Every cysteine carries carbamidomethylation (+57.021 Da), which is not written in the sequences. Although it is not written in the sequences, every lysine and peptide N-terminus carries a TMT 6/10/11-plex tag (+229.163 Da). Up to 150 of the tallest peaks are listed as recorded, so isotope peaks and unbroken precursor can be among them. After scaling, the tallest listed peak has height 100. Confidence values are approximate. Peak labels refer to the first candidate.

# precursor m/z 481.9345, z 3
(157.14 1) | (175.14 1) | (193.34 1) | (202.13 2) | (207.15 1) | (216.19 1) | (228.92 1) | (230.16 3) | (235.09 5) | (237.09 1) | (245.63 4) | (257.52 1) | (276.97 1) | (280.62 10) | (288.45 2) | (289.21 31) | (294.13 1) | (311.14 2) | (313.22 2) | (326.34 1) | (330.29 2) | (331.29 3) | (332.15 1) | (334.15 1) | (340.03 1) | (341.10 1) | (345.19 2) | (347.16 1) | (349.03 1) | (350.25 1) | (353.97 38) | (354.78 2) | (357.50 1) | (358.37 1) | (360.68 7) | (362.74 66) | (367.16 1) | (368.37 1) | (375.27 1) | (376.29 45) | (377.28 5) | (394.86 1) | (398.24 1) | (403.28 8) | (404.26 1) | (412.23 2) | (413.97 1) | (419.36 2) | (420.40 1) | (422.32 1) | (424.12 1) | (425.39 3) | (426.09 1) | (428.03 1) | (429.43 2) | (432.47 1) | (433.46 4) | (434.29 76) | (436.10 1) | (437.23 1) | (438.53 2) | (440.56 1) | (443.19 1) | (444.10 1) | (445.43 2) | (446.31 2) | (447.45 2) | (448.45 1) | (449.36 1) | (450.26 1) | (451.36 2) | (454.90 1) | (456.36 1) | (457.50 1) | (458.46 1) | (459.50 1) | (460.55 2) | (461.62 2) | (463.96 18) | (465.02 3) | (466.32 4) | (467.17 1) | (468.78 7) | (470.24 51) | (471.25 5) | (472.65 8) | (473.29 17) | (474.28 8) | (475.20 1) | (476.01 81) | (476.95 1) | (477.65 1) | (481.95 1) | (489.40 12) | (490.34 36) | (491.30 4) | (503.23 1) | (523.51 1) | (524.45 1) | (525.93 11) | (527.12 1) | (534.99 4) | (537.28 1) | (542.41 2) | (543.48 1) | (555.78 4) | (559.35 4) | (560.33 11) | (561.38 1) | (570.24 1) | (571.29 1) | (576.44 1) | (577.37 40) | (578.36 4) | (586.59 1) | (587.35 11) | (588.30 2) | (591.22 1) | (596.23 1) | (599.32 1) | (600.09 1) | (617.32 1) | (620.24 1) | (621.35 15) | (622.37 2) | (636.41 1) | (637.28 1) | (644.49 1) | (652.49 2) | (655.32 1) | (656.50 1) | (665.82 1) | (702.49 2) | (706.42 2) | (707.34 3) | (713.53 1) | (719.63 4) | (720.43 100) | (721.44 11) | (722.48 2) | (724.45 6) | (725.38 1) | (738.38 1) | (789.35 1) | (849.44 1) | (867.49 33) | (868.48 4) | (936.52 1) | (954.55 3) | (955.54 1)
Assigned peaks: y1 = 376.29, y2 = 490.34, y3 = 577.37, y3++ = 289.21, y4 = 724.45, y4++ = 362.74, b3 = 621.35, b4 = 720.43, b4++ = 360.68, b5 = 867.49, b5++ = 434.29, b6 = 954.55, y2-NH3 = 473.29, y3-H2O = 559.35, y3-NH3 = 560.33, y4-H2O = 706.42, b7-H2O++ or y7-NH3++ = 525.93, prec-H2O+++ = 476.01, y2 iso1 = 491.30, y3-NH3 iso1 = 561.38, y3 iso1 = 578.36, b3 iso1 = 622.37, b4 iso1 = 721.44, y4 iso1 = 725.38, b5 iso1 = 868.48, b6 iso1 = 955.54
Peptide: FDEVFSNK [0.99]
PTMs: only the fixed ones | Theoretical neutral mass: 1442.7811 Da | Explained intensity: 64% | Bonds covered: 5 of 7 | Neutral mass: 1442.782 Da

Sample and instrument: The material is from Homo sapiens. The sample: run type: fraction series; strain: Jurkat; material: cells; health: T-cell acute lymphoblastic leukemia cell line; time: 4 hours; tmt channels: vehicle (DMSO) x3, ALV1 1 µM, ALV2 1 µM; fraction: 15. Proteins were subjected to digestion with trypsin. For these measurements the instrument was Orbitrap Fusion Lumos and fragmentation was done by CID. Fragment masses are of low resolution, good to about 0.5 m/z.